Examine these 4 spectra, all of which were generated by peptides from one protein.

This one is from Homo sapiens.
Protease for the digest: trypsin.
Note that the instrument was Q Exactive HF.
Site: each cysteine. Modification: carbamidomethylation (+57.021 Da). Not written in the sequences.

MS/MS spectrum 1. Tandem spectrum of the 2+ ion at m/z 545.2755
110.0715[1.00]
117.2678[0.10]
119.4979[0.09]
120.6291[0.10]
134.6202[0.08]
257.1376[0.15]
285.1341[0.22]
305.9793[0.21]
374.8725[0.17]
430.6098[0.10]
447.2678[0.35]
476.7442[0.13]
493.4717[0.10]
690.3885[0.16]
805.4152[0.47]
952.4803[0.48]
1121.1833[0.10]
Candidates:
1) HFDKDKSGR - 0.99
Interpreted peaks: y4 at 447.2678, y6 +KD at 690.3885, y7 +D at 805.4152, y8 +F at 952.4803, y8^2 at 476.7442, b2 +HF at 285.1341, a2 at 257.1376, imm(H) at 110.0715

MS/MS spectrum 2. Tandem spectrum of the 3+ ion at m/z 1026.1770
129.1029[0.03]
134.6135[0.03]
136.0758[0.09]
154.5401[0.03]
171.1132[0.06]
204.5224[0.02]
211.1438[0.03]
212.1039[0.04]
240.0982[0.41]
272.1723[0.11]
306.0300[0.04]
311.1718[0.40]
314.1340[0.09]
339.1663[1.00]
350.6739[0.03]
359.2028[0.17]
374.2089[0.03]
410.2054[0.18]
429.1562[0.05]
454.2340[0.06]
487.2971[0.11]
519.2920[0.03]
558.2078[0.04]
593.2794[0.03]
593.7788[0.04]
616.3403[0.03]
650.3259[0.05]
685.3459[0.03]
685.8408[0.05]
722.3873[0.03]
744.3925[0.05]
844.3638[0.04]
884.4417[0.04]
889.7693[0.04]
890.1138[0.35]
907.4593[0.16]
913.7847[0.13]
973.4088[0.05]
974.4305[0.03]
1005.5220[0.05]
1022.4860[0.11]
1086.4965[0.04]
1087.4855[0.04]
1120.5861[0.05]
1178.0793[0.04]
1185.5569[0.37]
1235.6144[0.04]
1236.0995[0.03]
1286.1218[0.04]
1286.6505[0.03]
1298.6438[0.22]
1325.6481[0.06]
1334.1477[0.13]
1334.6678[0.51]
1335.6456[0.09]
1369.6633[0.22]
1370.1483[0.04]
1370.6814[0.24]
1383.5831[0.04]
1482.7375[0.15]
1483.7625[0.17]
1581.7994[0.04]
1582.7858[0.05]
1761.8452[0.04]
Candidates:
1) [Gln->pyro-Glu]-QQVAPTDDETGKELVLALYDYQEKSPR - 0.99
Interpreted peaks: y2 +PR at 272.1723, y3 +S at 359.2028, y4 +K at 487.2971, y5 +E at 616.3403, y6 +Q at 744.3925, y7 +Y at 907.4593, y7^2 at 454.2340, y8 +D at 1022.4860, y9 +Y at 1185.5569, y9^2 at 593.2794, y10 +L at 1298.6438, y11 +A at 1369.6633, y11^2 at 685.3459, y12 +L at 1482.7375, y13 +V at 1581.7994, y23^2 at 1334.1477, b2 +[Gln->pyro-Glu]-QQ at 240.0982, b3 +V at 339.1663, b4 +A at 410.2054, y23-17^2 at 1325.6481, b17-17 at 1761.8452, a2 at 212.1039, a3 at 311.1718, VA internal at 171.1132, PTD internal at 314.1340, imm(Y) at 136.0758, y9^2+i at 593.7788

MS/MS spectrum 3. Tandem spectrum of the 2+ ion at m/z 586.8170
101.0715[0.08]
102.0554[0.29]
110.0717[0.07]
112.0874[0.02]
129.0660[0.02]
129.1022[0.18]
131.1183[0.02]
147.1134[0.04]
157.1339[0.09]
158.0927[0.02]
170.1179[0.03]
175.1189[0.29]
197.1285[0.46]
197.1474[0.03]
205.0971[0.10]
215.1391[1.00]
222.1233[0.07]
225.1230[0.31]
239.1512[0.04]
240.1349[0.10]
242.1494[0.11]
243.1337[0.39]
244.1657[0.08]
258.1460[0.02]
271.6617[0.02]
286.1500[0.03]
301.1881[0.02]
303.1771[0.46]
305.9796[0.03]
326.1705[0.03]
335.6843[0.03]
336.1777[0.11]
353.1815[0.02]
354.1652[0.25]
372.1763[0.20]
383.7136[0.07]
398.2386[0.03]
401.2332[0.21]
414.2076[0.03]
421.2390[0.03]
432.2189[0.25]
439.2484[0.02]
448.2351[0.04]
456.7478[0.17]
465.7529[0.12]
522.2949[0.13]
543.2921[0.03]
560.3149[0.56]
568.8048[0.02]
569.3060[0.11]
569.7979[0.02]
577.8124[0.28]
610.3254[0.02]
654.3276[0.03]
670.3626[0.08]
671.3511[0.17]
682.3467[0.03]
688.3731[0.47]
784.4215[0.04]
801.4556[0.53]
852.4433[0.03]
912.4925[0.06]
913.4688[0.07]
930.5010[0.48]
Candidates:
1) ELELQKEQR - 0.99
Interpreted peaks: y1 +R at 175.1189, y2 +Q at 303.1771, y3 +E at 432.2189, y4 +K at 560.3149, y5 +Q at 688.3731, y6 +L at 801.4556, y6^2 at 401.2332, y7 +E at 930.5010, y7^2 at 465.7529, y8^2 +L at 522.2949, b2 +EL at 243.1337, b3 +E at 372.1763, y1-17 at 158.0927, y2-17 at 286.1500, y3-18 at 414.2076, y4-17 at 543.2921, y5-18 at 670.3626, y5-17 at 671.3511, y5-18^2 at 335.6843, y5-17^2 at 336.1777, y7-18 at 912.4925, y7-17 at 913.4688, y7-18^2 at 456.7478, b2-18 at 225.1230, b3-18 at 354.1652, b7-18 at 852.4433, a1 at 102.0554, a2 at 215.1391, prec-18^2 at 577.8124, KE-18 internal at 240.1349, LQ internal at 242.1494, KE internal at 258.1460, imm(Q) at 101.0715, imm(R-17) at 112.0874

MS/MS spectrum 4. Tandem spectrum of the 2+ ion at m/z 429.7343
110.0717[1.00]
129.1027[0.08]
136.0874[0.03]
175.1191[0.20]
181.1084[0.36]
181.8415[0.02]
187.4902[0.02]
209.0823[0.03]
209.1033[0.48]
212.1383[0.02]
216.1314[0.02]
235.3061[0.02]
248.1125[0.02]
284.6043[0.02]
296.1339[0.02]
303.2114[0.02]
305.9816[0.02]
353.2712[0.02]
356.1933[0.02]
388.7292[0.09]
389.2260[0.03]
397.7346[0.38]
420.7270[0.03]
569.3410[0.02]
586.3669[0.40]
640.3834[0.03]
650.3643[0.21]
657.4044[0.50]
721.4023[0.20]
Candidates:
1) HASLM[Oxidation]KR - 0.99
Interpreted peaks: y1 +R at 175.1191, y2 +K at 303.2114, y5 +SLM[Oxidation] at 650.3643, y6 +A at 721.4023, b2 +HA at 209.1033, b3 +S at 296.1339, y5-64 at 586.3669, y6-64 at 657.4044, a2 at 181.1084, prec-64^2 at 397.7346, prec-18^2 at 420.7270, imm(H) at 110.0717

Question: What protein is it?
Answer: Spectrin alpha chain, non-erythrocytic 1 (SPTAN1, Q13813).